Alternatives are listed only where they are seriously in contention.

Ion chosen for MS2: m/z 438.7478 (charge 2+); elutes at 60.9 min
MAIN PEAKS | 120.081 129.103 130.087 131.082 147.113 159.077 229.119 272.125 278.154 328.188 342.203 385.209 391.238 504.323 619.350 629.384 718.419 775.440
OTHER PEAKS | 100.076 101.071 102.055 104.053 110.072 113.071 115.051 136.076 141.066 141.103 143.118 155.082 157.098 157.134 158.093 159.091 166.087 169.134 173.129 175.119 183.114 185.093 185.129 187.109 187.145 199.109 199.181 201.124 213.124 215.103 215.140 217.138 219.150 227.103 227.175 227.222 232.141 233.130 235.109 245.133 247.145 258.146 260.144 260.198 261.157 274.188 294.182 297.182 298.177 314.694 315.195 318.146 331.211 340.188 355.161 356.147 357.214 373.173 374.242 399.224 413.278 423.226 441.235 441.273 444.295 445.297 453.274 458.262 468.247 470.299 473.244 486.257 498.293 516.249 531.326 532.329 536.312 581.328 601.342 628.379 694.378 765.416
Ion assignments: 147.113 is y1; 278.154 is y2; 391.238 is y3; 504.323 is y4; 619.350 is y5; 718.419 is y6; 775.440 is y7; 159.077 is b2; 258.146 is b3; 373.173 is b4; 486.257 is b5; 129.103 is y1-H2O; 130.087 is y1-NH3; 260.144 is y2-H2O; 601.342 is y5-H2O; 141.066 is b2-H2O; 355.161 is b4-H2O; 468.247 is b5-H2O; 581.328 is b6-H2O; 131.082 is a2; 458.262 is a5; 157.098 is GV internal; 187.109 is VD-CO internal; 199.181 is LL-CO internal; 201.124 is DL-CO internal; 215.103 is VD internal; 217.138 is LM-CO internal; 227.175 is LL internal; 229.119 is DL internal; 245.133 is LM internal; 272.125 is GVD internal; 328.188 is VDL internal; 342.203 is DLL internal; 385.209 is GVDL internal; 441.273 is VDLL internal; 473.244 is DLLM internal; 104.053 is imm M
Proposed sequence: TGVDLLMK (very strong)
Mods: none
Elemental formula: C38H69N9O12S
Calculated mass: 875.4786 Da
Precursor error: +2.7 ppm
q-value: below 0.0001
Protein match: Actin-related protein 2/3 complex subunit 5 (arpc5a, Q803M7)
Position in protein: 100-107
Protein's organism: Danio rerio
Neutral mass: 875.481 Da

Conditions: This sample is of Danio rerio origin. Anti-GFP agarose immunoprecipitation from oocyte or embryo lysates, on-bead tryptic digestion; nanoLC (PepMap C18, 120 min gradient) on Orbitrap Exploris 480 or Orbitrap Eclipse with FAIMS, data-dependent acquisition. The sample was digested using trypsin. Fragmentation: HCD.